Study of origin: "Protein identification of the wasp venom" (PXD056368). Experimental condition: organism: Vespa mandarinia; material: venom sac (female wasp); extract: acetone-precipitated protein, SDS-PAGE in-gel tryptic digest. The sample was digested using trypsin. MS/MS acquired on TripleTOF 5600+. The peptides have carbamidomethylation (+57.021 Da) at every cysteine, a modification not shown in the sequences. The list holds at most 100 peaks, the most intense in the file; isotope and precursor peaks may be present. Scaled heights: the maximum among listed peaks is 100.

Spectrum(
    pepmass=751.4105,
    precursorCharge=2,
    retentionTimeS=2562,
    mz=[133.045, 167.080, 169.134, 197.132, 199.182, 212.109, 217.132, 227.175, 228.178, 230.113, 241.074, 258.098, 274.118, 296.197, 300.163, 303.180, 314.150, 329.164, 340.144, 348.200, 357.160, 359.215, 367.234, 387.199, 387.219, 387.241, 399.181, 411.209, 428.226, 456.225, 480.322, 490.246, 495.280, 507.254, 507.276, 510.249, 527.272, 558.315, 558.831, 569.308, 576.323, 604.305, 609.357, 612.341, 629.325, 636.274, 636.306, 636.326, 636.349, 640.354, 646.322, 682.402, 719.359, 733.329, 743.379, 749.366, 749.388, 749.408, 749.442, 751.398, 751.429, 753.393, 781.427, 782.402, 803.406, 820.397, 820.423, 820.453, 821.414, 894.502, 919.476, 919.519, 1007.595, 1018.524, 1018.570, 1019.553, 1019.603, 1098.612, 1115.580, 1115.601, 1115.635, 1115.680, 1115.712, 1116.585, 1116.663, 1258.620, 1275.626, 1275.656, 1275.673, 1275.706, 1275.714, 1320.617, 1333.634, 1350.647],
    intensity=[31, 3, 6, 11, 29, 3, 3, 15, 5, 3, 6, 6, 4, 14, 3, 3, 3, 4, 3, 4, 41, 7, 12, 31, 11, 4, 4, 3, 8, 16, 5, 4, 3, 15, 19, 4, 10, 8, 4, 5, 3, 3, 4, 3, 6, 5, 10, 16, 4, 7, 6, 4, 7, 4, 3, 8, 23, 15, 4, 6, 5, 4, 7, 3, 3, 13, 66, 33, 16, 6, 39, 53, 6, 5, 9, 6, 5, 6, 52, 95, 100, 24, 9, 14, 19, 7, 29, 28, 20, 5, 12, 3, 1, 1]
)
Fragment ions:
y2	303.180
y4	507.276
y5	636.306
y6	749.388
y7	820.423
y8	919.519
y9	1018.570
y10	1115.635
y10(2+)	558.315
y11	1275.656
b2	227.175
b3	387.199
b6	682.402
y4-17	490.246
y7-17	803.406
y10-17	1098.612
y11-17	1258.620
y11-18(2+)	629.325
a2	199.182
a3	359.215
internal PVV	296.197
internal CPV	357.160
internal PVVA	367.234
internal PVVAI	480.322
immonium C(cam)	133.045
b2 iso1	228.178
Hits:
1. LICPVVAIEGFQR	firm, 99%
PTMs: only the fixed ones | Elemental formula: C68H112N18O18S | Calculated mass: 1500.8123 Da | Matched intensity: 44% | Backbone bonds with an ion: 9 of 12 | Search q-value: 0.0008 | Precursor neutral mass: 1500.806 Da | Order not shown by the fragments: G10-F11, Q12-R13